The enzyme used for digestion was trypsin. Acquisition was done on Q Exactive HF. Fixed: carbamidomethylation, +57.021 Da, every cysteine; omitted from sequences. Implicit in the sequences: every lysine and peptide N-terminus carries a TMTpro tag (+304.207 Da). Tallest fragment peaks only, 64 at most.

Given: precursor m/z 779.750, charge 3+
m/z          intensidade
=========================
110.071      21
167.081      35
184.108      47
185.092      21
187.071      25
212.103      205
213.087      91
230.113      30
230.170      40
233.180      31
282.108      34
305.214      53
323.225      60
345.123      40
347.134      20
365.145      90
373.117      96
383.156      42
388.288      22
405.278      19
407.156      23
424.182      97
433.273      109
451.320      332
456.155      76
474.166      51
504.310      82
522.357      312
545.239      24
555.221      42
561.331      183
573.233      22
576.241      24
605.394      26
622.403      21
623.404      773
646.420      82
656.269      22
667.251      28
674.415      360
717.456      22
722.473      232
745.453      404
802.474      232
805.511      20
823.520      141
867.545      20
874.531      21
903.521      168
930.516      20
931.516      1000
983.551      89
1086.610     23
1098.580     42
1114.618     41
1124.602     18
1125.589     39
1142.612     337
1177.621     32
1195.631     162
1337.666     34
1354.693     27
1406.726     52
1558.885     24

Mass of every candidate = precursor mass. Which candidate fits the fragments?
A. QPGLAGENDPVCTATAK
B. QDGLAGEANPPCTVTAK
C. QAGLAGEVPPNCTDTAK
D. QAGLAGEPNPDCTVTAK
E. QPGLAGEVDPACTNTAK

Answer: D (QAGLAGEPNPDCTVTAK). Matching b and y ions: 4 for A, 8 for B, 11 for C, 18 for D and 4 for E.

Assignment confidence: 0.99
Annotated peaks: int(PN-28) = 184.108, int(PD-28) = 185.092, int(GE) = 187.071, int(PN) = 212.103, int(PD) = 213.087, whole tag = 305.214, int(PDC) = 373.117, a1 = 405.278, int(PNPD) = 424.182, b1 = 433.273, y1 = 451.320, int(PDCT) = 474.166, b2 = 504.310, y2 = 522.357, b3 = 561.331, int(PDCTV) = 573.233, y3-18 = 605.394, y3 = 623.404, a4 = 646.420, b4 = 674.415, a5 = 717.456, y4 = 722.473, b5 = 745.453, b6 = 802.474, y5-18 = 805.511, y5 = 823.520, a7 = 903.521, b7 = 931.516, y6 = 983.551, y7 = 1098.580, a9 = 1114.618, b9-18 = 1124.602, b9-17 = 1125.589, b9 = 1142.612, y8-18 = 1177.621, y8 = 1195.631, b11-17 = 1337.666, b11 = 1354.693, y10 = 1406.726